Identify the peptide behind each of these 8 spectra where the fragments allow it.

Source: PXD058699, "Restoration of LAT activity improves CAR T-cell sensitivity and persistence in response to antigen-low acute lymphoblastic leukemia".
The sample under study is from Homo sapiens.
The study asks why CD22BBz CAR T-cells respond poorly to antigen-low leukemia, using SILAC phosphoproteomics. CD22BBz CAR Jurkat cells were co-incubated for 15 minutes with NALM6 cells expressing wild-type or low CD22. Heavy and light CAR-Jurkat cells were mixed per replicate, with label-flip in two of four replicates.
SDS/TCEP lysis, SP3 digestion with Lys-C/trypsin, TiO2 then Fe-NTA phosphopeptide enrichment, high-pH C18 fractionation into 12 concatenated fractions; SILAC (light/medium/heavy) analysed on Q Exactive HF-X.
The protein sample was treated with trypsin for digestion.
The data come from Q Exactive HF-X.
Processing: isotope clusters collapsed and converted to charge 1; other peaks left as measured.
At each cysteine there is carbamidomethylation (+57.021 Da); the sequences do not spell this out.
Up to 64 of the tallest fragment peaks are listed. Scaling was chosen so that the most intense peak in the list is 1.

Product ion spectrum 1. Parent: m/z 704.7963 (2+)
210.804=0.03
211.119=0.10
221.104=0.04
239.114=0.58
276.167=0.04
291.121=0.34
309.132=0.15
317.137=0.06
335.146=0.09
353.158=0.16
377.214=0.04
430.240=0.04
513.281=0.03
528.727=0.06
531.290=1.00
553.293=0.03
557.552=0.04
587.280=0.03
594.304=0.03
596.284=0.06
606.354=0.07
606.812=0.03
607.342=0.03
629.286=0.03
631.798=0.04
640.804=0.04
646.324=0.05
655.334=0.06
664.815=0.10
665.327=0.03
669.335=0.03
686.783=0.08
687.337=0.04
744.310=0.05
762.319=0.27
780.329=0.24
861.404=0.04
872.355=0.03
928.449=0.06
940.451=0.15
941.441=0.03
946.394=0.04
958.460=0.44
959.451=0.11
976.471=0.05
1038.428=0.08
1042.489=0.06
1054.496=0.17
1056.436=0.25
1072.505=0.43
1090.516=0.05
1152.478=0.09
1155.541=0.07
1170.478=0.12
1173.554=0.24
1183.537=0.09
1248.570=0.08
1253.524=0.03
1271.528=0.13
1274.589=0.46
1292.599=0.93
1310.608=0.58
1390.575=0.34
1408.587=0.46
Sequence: HTNPSSSS[+79.9663]PGTRT (confidence 0.70); HTNPSS[+79.9663]SSPGTRT (confidence 0.15); HTNPSSS[+79.9663]SPGTRT (confidence 0.15)
The doubt is over which residue is modified.
Assignments (top candidate): 531.290 = y5, 239.114 = b2, 1408.587 = p, 958.460 = y10-H3PO4, 1072.505 = y11-H3PO4, 1056.436 = y10, 780.329 = b8-H3PO4, 1173.554 = y12-H3PO4, 353.158 = b3, 1271.528 = y12, 1170.478 = y11, 211.119 = a2, 335.146 = b3-H2O, 1152.478 = y11-H2O, 1038.428 = y10-H2O, 596.284 = b12-H3PO4++, 528.727 = y10++, 276.167 = y2, 221.104 = b2-H2O, 861.404 = y9-H3PO4, 687.337 = y7-H3PO4, 377.214 = y3, 587.280 = y12-H3PO4++, 1253.524 = y12-H2O, 513.281 = y5-H2O, 872.355 = y8

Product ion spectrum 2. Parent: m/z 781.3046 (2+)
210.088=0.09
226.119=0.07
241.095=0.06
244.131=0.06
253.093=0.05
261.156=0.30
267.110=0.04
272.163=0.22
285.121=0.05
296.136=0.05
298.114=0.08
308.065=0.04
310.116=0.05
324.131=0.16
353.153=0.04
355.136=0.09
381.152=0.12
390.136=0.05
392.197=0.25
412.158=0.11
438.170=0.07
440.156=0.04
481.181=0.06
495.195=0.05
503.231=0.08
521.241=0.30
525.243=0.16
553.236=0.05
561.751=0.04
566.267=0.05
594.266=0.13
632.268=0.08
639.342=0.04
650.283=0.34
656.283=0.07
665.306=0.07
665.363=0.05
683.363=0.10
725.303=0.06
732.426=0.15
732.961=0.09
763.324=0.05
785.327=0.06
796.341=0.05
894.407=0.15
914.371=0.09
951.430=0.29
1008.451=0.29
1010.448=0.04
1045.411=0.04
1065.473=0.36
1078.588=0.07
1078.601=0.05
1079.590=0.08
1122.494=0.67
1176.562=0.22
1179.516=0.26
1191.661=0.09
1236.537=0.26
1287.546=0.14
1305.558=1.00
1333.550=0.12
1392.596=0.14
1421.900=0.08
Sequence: AS[+79.9663]SGGGGGGLMEEMNK (confidence 0.65); ASS[+79.9663]GGGGGGLMEEMNK (confidence 0.35)
The doubt is over which residue is modified.
Assignments (top candidate): 1305.558 = y14-H2O, 1122.494 = y11, 1065.473 = y10, 650.283 = y5, 261.156 = y2, 521.241 = y4, 951.430 = y8, 1008.451 = y9, 1236.537 = y13, 1179.516 = y12, 392.197 = y3, 894.407 = y7, 1392.596 = y15-H3PO4, 632.268 = y5-H2O, 503.231 = y4-H2O, 244.131 = y2-NH3, 390.136 = internal MEE, 553.236 = y11-NH3++, 285.121 = b4-H3PO4, 561.751 = y11++, 308.065 = b3-H2O

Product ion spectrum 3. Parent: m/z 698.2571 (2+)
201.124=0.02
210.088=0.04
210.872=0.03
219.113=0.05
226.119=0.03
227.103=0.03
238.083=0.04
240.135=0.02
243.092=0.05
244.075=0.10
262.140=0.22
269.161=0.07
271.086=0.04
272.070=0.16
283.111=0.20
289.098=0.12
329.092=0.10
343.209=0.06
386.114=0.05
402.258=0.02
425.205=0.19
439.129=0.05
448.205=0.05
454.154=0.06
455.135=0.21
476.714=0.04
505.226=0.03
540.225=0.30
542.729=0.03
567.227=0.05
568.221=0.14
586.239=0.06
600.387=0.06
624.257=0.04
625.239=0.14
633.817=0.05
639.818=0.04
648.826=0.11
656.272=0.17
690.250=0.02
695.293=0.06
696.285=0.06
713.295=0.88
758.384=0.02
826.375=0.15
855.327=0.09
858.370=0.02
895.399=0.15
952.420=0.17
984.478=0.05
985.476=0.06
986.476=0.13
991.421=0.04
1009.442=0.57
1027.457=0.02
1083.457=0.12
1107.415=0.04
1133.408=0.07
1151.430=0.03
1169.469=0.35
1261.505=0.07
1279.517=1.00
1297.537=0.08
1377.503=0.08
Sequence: QCGGS[+79.9663]LGACYDK (confidence 0.99)
Assignments: 713.295 = y6, 1009.442 = y10-H3PO4, 1169.469 = y11-H3PO4, 262.140 = y2, 425.205 = y3, 656.272 = y5, 952.420 = y9-H3PO4, 272.070 = b2-NH3, 895.399 = y8-H3PO4, 826.375 = y7, 289.098 = b2, 329.092 = b3-NH3, 567.227 = y4-H2O, 439.129 = internal CYD, 386.114 = b4-NH3, 448.205 = y8-H3PO4++, 476.714 = y9-H3PO4++, 271.086 = b2-H2O, 1107.415 = y10, 505.226 = y10-H3PO4++, 1151.430 = b11-H3PO4

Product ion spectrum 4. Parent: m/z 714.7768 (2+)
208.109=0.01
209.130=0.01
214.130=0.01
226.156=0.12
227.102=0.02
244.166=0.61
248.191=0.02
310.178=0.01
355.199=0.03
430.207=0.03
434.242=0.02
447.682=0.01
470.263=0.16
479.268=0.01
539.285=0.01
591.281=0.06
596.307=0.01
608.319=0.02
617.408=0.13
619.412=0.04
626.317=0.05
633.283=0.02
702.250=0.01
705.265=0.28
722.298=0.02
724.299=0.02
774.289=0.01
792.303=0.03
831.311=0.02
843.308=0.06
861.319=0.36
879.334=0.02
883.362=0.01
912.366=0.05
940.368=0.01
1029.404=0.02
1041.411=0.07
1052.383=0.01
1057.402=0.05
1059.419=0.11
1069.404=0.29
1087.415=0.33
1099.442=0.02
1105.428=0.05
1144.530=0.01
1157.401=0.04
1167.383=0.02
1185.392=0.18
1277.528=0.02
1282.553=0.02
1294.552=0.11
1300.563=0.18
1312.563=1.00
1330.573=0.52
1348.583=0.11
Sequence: GRSECDSS[+79.9663]PEPK (confidence 0.98)
Assignments: 244.166 = y2, 861.319 = b8-H3PO4, 1087.415 = b10-H3PO4, 705.265 = b6, 1185.392 = b10, 470.263 = y4, 226.156 = y2-H2O, 626.317 = y6-H3PO4, 1157.401 = a10, 430.207 = b4, 355.199 = y3-H2O, 792.303 = b7, 1167.383 = b10-H2O, 724.299 = y6, 774.289 = b7-H2O, 214.130 = b2, 539.285 = y5-H3PO4

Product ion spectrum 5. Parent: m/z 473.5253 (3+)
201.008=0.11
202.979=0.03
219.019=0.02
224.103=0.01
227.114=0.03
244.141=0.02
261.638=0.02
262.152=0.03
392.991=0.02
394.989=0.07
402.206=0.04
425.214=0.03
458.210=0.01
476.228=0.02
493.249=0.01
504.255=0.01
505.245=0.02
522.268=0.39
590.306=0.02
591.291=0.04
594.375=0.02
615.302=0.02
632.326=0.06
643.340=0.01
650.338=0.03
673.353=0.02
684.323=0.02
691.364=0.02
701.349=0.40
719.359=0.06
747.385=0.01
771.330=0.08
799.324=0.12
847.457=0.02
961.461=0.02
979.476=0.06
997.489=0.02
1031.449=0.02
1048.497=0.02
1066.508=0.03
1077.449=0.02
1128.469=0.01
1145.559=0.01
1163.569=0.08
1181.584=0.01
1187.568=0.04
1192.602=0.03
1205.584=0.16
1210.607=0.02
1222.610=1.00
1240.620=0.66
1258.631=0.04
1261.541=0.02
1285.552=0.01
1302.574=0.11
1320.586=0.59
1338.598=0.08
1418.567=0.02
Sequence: SRYS[+79.9663]RS[+79.9663]PYSR (confidence 0.85); S[+79.9663]RYSRS[+79.9663]PYSR (confidence 0.10)
The doubt is over which residue is modified.
Assignments (top candidate): 522.268 = y4, 799.324 = b6-H3PO4, 632.326 = b5-H3PO4, 591.291 = y5-H3PO4, 425.214 = y3, 227.114 = b2-NH3, 262.152 = y2, 476.228 = b4-H3PO4, 505.245 = y4-NH3, 1077.449 = y8-H3PO4, 244.141 = b2, 1418.567 = p, 261.638 = y4++, 504.255 = y4-H2O, 747.385 = y6-H3PO4

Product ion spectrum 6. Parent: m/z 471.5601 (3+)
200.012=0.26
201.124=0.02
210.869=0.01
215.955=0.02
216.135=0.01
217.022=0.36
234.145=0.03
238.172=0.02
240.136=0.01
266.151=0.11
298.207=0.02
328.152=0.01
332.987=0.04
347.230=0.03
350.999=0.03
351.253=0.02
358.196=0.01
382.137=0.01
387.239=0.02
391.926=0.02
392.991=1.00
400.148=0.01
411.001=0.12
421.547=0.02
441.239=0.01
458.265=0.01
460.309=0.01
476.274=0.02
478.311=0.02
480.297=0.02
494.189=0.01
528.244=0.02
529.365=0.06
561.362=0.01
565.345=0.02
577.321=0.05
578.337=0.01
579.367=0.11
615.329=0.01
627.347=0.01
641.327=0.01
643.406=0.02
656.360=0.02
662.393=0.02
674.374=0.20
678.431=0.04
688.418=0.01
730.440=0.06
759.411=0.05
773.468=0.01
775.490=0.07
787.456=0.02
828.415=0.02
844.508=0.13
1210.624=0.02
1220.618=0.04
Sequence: NS[+79.9663]SEKLPTELSK (confidence 0.50); NSS[+79.9663]EKLPTELSK (confidence 0.40)
The doubt is over which residue is modified.
Assignments (top candidate): 674.374 = y6, 577.321 = y5, 234.145 = y2, 347.230 = y3, 787.456 = y7, 476.274 = y4, 528.244 = b5-H3PO4, 656.360 = y6-H2O, 641.327 = b6-H3PO4, 400.148 = b4-H3PO4, 216.135 = y2-H2O, 458.265 = y4-H2O

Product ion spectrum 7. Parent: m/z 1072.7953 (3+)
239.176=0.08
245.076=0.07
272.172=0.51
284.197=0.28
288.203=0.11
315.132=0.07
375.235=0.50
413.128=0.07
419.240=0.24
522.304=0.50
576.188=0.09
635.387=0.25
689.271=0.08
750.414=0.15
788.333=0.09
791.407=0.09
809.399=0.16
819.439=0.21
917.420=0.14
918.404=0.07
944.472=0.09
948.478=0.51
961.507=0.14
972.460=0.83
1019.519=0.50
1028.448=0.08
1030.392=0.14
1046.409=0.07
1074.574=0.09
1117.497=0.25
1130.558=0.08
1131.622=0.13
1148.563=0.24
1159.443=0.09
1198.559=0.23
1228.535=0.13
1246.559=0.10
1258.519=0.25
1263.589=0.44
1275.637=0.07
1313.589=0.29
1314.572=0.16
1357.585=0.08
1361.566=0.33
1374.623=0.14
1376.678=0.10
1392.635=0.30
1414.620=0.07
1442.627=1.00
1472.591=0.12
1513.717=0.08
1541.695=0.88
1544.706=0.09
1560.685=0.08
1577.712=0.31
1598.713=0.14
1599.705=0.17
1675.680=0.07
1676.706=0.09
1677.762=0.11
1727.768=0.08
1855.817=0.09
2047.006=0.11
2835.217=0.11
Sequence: ALVLDCHYPEDEVGQEDEAES[+79.9663]DIFSIR (confidence 0.99)
Assignments: 1442.627 = b12, 1541.695 = b13, 972.460 = b8, 948.478 = y8-H3PO4, 375.235 = y3, 522.304 = y4, 1019.519 = y9-H3PO4, 1263.589 = y11-H3PO4, 1361.566 = y11, 1577.712 = y14-H3PO4, 1392.635 = y12-H3PO4, 1313.589 = b11, 284.197 = b3, 1117.497 = y9, 635.387 = y5, 1148.563 = y10-H3PO4, 1198.559 = b10, 819.439 = y7-H3PO4, 1599.705 = b14 13C, 809.399 = b7, 750.414 = y6, 917.420 = y7, 1598.713 = b14, 1228.535 = y10-H2O, 1472.591 = y12-H2O, 2835.217 = y24-H3PO4, 288.203 = y2, 944.472 = a8, 1855.817 = b16, 576.188 = internal DCHY, 1028.448 = y8-H2O, 1675.680 = y14, 315.132 = internal GQE, 245.076 = internal ED

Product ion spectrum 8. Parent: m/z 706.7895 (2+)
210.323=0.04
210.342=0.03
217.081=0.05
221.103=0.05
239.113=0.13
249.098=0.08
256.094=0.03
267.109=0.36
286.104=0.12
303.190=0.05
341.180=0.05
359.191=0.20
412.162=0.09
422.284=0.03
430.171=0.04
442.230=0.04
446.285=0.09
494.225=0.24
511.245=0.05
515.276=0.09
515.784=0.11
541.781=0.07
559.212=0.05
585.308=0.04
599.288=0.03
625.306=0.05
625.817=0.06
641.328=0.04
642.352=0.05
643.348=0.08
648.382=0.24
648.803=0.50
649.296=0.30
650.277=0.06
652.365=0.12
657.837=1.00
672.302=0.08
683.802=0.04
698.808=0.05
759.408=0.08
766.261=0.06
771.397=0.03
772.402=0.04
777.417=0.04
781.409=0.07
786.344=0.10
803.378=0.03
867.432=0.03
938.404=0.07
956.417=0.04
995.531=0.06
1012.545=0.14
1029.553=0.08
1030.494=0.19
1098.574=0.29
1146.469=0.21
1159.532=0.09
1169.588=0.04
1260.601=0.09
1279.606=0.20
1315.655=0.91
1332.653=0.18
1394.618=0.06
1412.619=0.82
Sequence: HEYELNST[+79.9663]PDK (confidence 0.85); HEYELNS[+79.9663]TPDK (confidence 0.15)
The doubt is over which residue is modified.
Assignments (top candidate): 267.109 = b2, 1146.469 = y9, 359.191 = y3, 239.113 = a2, 786.344 = b6, 412.162 = b3-H2O, 249.098 = b2-H2O, 672.302 = b5, 341.180 = y3-H2O, 559.212 = b4, 430.171 = b3, 956.417 = b8-H3PO4, 442.230 = y4-H3PO4